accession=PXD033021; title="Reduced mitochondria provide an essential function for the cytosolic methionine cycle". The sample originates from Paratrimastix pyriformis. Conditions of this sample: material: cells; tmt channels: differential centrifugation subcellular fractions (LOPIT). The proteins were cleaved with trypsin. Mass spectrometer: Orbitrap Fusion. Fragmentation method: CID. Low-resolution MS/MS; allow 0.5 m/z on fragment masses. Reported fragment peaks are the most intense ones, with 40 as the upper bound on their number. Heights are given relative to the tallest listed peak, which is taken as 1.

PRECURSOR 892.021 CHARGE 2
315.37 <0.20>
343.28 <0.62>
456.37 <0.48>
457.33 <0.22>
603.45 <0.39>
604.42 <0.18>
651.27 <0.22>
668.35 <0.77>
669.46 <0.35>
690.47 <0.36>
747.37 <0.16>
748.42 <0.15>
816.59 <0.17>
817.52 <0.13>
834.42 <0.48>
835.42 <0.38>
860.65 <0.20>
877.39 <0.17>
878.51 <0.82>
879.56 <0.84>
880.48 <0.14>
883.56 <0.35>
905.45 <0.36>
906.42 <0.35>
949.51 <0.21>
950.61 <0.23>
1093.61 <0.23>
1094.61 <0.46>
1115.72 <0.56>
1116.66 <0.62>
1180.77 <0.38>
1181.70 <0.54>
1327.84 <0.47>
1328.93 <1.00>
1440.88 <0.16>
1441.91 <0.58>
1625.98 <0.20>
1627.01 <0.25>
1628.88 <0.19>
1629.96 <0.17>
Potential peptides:
* (tmt)-LIFSGSAPLPPEVAR (firm)
Mods: a TMT 6/10/11-plex tag on the N-terminus
Chemical formula: C80[13C]4H136N19[15N]O22
Calculated mass: 1782.0243 Da
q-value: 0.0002
Observed mass: 1782.027 Da
Residues the ladder does not order: P8-L9, P10-R15
Peaks accounted for: 878.51 is y8+; 668.35 is y6+; 343.28 is b1+; 1115.72 is b9+; 456.37 is b2+; 834.42 is b6+; 1327.84 is y13+; 603.45 is b3+; 1180.77 is y12+; 905.45 is b7+; 690.47 is b4+; 669.46 is y6+ 13C; 1093.61 is y11+; 651.27 is y6-NH3+; 949.51 is y9+; 315.37 is a1+; 604.42 is b3+ 13C; 816.59 is b6-H2O+; 1440.88 is y14+; 747.37 is b5+